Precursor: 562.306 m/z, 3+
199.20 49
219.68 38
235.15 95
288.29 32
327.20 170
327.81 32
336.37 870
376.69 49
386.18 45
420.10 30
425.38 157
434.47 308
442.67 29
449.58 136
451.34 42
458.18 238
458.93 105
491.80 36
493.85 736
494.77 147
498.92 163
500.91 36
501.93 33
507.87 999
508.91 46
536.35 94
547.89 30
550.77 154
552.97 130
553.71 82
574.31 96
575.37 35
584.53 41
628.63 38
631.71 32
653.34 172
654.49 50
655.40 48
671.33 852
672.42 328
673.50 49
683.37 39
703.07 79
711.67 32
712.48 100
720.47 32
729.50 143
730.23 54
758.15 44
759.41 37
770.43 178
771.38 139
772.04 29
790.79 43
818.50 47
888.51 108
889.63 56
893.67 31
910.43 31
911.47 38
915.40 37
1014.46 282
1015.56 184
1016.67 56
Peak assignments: {"574.31": "y(5)", "671.33": "y(6) +P", "336.37": "y(6)^2", "818.50": "y(7) +F", "915.40": "y(8) +P", "458.18": "y(8)^2", "683.37": "b(6)", "770.43": "b(7) +S", "434.47": "b(8)^2 +P", "1014.46": "b(9) +F", "507.87": "b(9)^2", "327.20": "y(3)-H2O", "653.34": "y(6)-H2O", "425.38": "b(8)-H2O^2", "498.92": "b(9)-H2O^2", "235.15": "a(2)", "575.37": "y(5) isotope", "654.49": "y(6)-H2O isotope", "672.42": "y(6) isotope", "1015.56": "b(9) isotope"}
Shortlist:
1. YVIHVASPFPTQTPK, high, 99%
Mods: none
Monoisotopic mass: 1683.8984 Da
Intensity explained: 61%
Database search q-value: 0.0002
Observed mass: 1683.896 Da
Order taken from the database: Y1-A6, T11-K15

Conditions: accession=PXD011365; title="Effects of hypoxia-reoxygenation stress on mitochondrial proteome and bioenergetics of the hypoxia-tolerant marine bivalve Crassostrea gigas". The origin of the sample is Magallana gigas. Digestion was done with trypsin. Fragment tolerance: 0.5 m/z.